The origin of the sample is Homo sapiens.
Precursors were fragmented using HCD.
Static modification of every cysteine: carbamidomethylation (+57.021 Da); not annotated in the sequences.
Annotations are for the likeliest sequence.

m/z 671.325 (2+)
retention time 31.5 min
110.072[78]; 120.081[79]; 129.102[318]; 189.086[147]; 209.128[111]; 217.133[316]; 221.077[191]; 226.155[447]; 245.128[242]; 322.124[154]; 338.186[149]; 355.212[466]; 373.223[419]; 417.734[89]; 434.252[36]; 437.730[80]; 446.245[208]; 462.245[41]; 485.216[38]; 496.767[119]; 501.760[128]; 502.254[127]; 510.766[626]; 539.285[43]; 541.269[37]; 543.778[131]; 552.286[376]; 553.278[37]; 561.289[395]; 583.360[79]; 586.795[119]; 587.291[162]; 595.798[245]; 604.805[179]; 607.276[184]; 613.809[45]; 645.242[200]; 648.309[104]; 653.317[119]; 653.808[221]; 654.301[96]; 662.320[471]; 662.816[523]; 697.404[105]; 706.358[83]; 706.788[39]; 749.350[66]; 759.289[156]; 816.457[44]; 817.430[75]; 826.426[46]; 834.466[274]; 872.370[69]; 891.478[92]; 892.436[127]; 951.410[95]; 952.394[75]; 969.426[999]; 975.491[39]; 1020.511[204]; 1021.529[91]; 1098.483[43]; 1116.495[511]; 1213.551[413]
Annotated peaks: {"110.07": "imm. H", "120.08": "imm. F", "189.09": "internal TS", "209.13": "b(2)-NH3", "217.13": "internal PF-CO", "221.08": "y(2)", "226.16": "b(2)", "245.13": "internal PF", "322.12": "y(3)", "355.21": "b(3)-H2O", "373.22": "b(3)", "417.73": "b(7)(2+)", "437.73": "b(8)-NH3(2+)", "446.25": "b(8)(2+)", "462.25": "internal PINH", "485.22": "y(9)(2+)", "501.76": "b(9)-H2O(2+)", "502.25": "b(9)-NH3(2+)", "510.77": "b(9)(2+)", "552.29": "b(10)-H2O(2+)", "561.29": "b(10)(2+)", "583.36": "b(5)", "595.80": "b(11)-H2O(2+)", "604.81": "b(11)(2+)", "607.28": "y(11)(2+)", "645.24": "y(6)", "648.31": "internal PINHGE", "662.32": "prec-H2O(2+)", "662.82": "prec-NH3(2+)", "697.40": "b(6)", "759.29": "y(7)", "816.46": "b(7)-H2O", "817.43": "b(7)-NH3", "834.47": "b(7)", "872.37": "y(8)", "891.48": "b(8)", "951.41": "y(9)-H2O", "952.39": "y(9)-NH3", "969.43": "y(9)", "1098.48": "y(10)-H2O", "1116.50": "y(10)", "1213.55": "y(11)"}
What it could be:
1. KPFPINHGETSD (prob. 99%)
Molecular formula: C59H88N16O20
Calculated monoisotopic mass: 1340.6361 Da
Bond coverage: 11 of 11
From protein: Ubiquitin carboxyl-terminal hydrolase isozyme L3 (UCHL3, P15374)
Species: Homo sapiens
Stretches of unproven order: none